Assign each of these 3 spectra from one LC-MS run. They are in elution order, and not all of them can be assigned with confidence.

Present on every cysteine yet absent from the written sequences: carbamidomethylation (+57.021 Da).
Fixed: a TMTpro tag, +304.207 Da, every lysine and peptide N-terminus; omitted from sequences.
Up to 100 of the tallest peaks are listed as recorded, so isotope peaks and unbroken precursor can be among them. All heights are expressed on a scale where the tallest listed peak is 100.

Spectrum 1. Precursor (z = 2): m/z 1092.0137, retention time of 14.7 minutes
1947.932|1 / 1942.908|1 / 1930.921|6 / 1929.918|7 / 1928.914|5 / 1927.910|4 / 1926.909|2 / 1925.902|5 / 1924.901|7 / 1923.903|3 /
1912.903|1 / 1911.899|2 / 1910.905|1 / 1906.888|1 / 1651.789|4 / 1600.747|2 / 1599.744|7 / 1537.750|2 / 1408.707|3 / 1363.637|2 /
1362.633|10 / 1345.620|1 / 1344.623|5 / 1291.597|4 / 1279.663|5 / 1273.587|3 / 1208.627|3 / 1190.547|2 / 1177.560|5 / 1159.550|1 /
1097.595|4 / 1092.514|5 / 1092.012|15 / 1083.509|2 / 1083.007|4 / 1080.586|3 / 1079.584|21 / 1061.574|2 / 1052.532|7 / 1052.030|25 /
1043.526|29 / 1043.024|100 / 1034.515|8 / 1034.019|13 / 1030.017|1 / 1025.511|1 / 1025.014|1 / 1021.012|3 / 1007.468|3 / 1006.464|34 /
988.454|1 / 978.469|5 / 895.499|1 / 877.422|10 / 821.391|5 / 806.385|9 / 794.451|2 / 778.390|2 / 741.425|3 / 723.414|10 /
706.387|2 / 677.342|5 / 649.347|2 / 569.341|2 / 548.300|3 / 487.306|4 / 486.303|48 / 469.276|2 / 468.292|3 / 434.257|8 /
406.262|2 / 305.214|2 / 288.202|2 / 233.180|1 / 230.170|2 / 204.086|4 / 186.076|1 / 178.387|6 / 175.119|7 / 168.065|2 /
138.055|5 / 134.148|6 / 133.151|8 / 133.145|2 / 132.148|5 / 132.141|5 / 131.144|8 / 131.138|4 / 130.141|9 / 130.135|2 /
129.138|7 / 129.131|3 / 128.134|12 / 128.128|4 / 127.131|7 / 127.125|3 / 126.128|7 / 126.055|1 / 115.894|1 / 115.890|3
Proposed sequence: ENEEAEPSTAPGT(ph)PTLR
Chance of being right: 99%
Identified fragments:
- 175.12: y1
- 288.20: y2
- 486.30: y4
- 821.39: y7
- 1177.56: y11
- 434.26: b1
- 548.30: b2
- 677.34: b3
- 806.39: b4
- 877.42: b5
- 1006.46: b6
- 1190.55: b8
- 1291.60: b9
- 1362.63: b10
- 468.29: y4-H2O
- 469.28: y4-NH3
- 569.34: y5-H3PO4
- 723.41: y7-H3PO4
- 794.45: y8-H3PO4
- 895.50: y9-H3PO4
- 1079.58: y11-H3PO4
- 1159.55: y11-H2O
- 1208.63: y12-H3PO4
- 1279.66: y13-H3PO4
- 1408.71: y14-H3PO4
- 1537.75: y15-H3PO4
- 1651.79: y16-H3PO4
- 988.45: b6-H2O
- 1273.59: b9-H2O
- 1344.62: b10-H2O
- 1599.74: b13-H3PO4
- 406.26: a1
- 649.35: a3
- 778.39: a4
- 978.47: a6
- 1043.02: parent-H3PO4 2+
- 1083.01: parent-H2O 2+
- 1092.01: parent 2+
- 305.21: whole tag
- 126.13: tag reporter
- 127.13: tag reporter
- 127.13: tag reporter
- 128.13: tag reporter
- 128.13: tag reporter
- 129.13: tag reporter
- 129.14: tag reporter
- 130.14: tag reporter
- 130.14: tag reporter
- 131.14: tag reporter
- 131.14: tag reporter
- 132.14: tag reporter
- 132.15: tag reporter
- 133.15: tag reporter
- 133.15: tag reporter
- 134.15: tag reporter
- 487.31: y4 isotope
- 1007.47: b6 isotope
- 1043.53: parent-H3PO4 2+ isotope
- 1080.59: y11-H3PO4 isotope
- 1083.51: parent-H2O 2+ isotope
- 1092.51: parent 2+ isotope
- 1345.62: b10-H2O isotope
- 1363.64: b10 isotope
- 1600.75: b13-H3PO4 isotope

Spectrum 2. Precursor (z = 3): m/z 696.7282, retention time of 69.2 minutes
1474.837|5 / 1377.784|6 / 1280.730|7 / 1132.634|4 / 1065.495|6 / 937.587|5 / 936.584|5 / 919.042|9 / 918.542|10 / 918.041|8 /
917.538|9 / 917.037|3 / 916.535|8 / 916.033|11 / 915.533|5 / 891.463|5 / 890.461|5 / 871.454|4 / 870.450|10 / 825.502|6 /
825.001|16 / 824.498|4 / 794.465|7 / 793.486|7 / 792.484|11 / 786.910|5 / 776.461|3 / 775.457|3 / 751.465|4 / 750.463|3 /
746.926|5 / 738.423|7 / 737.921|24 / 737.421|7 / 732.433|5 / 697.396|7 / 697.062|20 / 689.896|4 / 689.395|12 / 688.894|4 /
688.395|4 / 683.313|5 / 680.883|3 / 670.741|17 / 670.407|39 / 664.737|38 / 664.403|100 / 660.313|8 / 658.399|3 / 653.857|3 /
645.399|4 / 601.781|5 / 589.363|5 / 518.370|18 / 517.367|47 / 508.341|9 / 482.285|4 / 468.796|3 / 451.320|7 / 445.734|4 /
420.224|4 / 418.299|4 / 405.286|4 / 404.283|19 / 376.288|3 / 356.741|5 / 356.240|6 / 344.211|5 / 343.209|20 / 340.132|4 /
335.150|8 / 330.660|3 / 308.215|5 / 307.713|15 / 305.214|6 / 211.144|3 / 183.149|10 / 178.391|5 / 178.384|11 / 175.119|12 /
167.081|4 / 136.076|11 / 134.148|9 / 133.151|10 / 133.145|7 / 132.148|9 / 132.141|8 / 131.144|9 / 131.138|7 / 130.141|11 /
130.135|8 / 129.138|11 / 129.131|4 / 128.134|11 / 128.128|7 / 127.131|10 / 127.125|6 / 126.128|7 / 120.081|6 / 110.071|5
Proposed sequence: VLPPPAGYVPIRT(ph)PAR
Chance of being right: 99%
Identified fragments:
- 175.12: y1
- 343.21: y3
- 890.46: y7
- 445.73: y7 2+
- 404.28: b1
- 517.37: b2
- 936.58: b7
- 792.48: y7-H3PO4
- 737.42: y14-H3PO4 2+
- 824.50: b13-H3PO4 2+
- 376.29: a1
- 420.22: int PPPAG
- 136.08: Imm-Y
- 305.21: whole tag
- 126.13: tag reporter
- 127.13: tag reporter
- 127.13: tag reporter
- 128.13: tag reporter
- 128.13: tag reporter
- 129.13: tag reporter
- 129.14: tag reporter
- 130.14: tag reporter
- 130.14: tag reporter
- 131.14: tag reporter
- 131.14: tag reporter
- 132.14: tag reporter
- 132.15: tag reporter
- 133.15: tag reporter
- 133.15: tag reporter
- 134.15: tag reporter
- 344.21: y3 isotope
- 405.29: b1 isotope
- 518.37: b2 isotope
- 793.49: y7-H3PO4 isotope
- 891.46: y7 isotope
- 937.59: b7 isotope

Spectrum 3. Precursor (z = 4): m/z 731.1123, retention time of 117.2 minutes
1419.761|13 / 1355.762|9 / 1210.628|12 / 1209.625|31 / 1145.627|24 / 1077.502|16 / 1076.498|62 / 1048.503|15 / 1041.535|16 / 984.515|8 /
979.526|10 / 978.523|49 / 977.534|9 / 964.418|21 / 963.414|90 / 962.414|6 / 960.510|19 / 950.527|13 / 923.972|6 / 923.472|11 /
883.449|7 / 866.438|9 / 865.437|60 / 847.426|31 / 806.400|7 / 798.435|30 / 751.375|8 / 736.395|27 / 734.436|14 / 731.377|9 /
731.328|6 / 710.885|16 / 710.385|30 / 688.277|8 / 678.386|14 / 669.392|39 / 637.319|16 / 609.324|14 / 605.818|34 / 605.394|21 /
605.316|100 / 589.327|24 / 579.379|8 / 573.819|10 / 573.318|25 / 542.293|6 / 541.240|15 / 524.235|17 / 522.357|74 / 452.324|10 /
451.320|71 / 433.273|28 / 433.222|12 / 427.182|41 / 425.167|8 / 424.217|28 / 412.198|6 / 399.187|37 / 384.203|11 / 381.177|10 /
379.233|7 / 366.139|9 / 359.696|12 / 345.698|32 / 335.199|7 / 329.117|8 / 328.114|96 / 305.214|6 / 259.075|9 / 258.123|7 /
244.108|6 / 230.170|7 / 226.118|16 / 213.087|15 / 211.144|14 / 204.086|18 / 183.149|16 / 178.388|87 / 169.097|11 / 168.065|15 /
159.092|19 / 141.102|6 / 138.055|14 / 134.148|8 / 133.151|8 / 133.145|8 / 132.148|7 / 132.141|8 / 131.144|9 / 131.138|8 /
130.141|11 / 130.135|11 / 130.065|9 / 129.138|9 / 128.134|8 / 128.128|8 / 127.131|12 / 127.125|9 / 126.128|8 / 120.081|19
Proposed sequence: QS(ph)SFEIPDDVPLPAGWEM(ox)AK
Chance of being right: 55%
Alternatives: QSS(ph)FEIPDDVPLPAGWEM(ox)AK [45%]
These differ only in where the modification sits.
Identified fragments (first sequence):
- 451.32: y1
- 522.36: y2
- 669.39: y3
- 335.20: y3 2+
- 798.44: y4
- 984.52: y5
- 1041.54: y6
- 1209.63: y8
- 605.32: y8 2+
- 1419.76: y10
- 710.39: y10 2+
- 923.47: y14 2+
- 433.27: b1
- 963.41: b5
- 1076.50: b6
- 605.39: y3-CH4SO
- 734.44: y4-CH4SO
- 977.53: y6-CH4SO
- 1145.63: y8-CH4SO
- 573.32: y8-CH4SO 2+
- 1355.76: y10-CH4SO
- 678.39: y10-CH4SO 2+
- 589.33: b3-H3PO4
- 736.40: b4-H3PO4
- 865.44: b5-H3PO4
- 978.52: b6-H3PO4
- 1048.50: a6
- 141.10: int PA-CO
- 169.10: int PA
- 183.15: int IP-CO
- 211.14: int IP
- 213.09: int PD
- 226.12: int PAG
- 244.11: int GW
- 328.11: int PDD
- 379.23: int PLPA
- 412.20: int PAGW
- 427.18: int PDDV
- 524.24: int PDDVP
- 541.24: int PAGWE
- 637.32: int PDDVPL
- 688.28: int PAGWEM(ox)
- 120.08: Imm-F
- 159.09: Imm-W
- 305.21: whole tag
- 126.13: tag reporter
- 127.13: tag reporter
- 127.13: tag reporter
- 128.13: tag reporter
- 128.13: tag reporter
- 129.14: tag reporter
- 130.14: tag reporter
- 130.14: tag reporter
- 131.14: tag reporter
- 131.14: tag reporter
- 132.14: tag reporter
- 132.15: tag reporter
- 133.15: tag reporter
- 133.15: tag reporter
- 134.15: tag reporter
- 329.12: int PDD isotope
- 452.32: y1 isotope
- 573.82: y8-CH4SO 2+ isotope
- 605.82: y8 2+ isotope
- 710.89: y10 2+ isotope
- 866.44: b5-H3PO4 isotope
- 923.97: y14 2+ isotope
- 964.42: b5 isotope
- 979.53: b6-H3PO4 isotope
- 1077.50: b6 isotope
- 1210.63: y8 isotope

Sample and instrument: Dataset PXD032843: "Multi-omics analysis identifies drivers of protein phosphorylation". The sample material stems from Mus musculus. Sample conditions: strain: Collaborative Cross strains (mixed in multiplex); material: kidney; treatment: fasted 6 hours; extract: Fe-NTA phosphopeptide enrichment; multiplexed samples: male and female mice of 58 Collaborative Cross strains plus pooled reference. The proteins were cleaved with trypsin. Method used for fragmentation: HCD.